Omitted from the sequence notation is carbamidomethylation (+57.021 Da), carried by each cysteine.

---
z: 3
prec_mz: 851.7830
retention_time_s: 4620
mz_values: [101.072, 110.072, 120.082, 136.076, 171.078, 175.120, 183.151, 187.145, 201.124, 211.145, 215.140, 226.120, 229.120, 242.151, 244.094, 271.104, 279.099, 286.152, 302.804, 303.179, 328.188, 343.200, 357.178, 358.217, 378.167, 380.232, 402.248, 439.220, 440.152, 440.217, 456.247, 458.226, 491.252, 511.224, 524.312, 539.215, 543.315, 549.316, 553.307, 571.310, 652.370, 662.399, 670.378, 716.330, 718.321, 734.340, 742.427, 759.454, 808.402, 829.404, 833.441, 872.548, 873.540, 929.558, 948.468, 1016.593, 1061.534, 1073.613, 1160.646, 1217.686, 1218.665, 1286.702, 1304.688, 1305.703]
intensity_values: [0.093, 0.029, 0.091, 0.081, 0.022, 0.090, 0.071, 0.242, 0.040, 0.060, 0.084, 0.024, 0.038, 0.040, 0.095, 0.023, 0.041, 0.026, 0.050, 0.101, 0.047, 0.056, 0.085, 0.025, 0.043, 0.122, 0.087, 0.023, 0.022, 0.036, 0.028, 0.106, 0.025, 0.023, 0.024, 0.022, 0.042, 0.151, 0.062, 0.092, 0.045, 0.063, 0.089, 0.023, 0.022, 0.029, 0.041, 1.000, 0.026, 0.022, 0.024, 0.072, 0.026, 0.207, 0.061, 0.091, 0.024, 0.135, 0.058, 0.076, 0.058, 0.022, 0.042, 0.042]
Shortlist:
1. TLQDLVYDLSTSGSGSGLPLFVQR, 99%
Formula: C113H181N29O38
Calculated mass: 2552.3122 Da
Mass error: +5.8 ppm
Explained intensity: 87%
Bond coverage: 19 of 23
Stretches of unproven order: T1-L2, L9-T11, S12-G13
What each peak is: imm Q (101.072), imm F (120.082), imm Y (136.076), y1 (175.120), int(LP-CO) (183.151), a2 (187.145), int(LS) (201.124), int(LP) (211.145), b2 (215.140), int(DL) (229.120), int(LQ) (242.151), int(QD) (244.094), int(YD) (279.099), y2-NH3 (286.152), y2 (303.179), int(DLV) (328.188), b3 (343.200), int(LQD) (357.178), int(VYD) (378.167), y6^2 (380.232), y3 (402.248), b4-H2O (440.217), int(QDLV) (456.247), b4 (458.226), int(DLVY) (491.252), a5 (543.315), y4 (549.316), b5-H2O (553.307), b5 (571.310), b6-H2O (652.370), y5 (662.399), b6 (670.378), y6-NH3 (742.427), y6 (759.454), b7 (833.441), y7 (872.548), y8 (929.558), b8 (948.468), y9 (1016.593), y10 (1073.613), y11 (1160.646), y13-H2O (1286.702), y13 (1304.688)

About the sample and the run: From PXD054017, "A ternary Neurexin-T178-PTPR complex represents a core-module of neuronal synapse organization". Species in the dataset: Mus musculus and Rattus norvegicus. The proteins were cleaved with trypsin. Precursors were fragmented using HCD.